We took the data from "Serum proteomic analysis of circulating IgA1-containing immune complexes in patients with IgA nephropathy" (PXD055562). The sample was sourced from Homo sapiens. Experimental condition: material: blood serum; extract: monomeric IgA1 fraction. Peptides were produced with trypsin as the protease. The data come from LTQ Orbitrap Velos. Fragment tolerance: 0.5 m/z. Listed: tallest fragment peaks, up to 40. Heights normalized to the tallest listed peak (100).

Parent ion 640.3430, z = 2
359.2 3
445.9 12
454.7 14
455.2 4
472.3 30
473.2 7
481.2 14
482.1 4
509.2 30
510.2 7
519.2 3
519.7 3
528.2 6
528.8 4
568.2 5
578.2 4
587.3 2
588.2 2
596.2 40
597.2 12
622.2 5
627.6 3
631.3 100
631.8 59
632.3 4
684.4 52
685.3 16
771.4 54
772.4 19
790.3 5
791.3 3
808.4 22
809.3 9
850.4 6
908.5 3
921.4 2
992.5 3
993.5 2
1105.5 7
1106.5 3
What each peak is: -
Peptide call: none found
Measured neutral mass: 1278.671 Da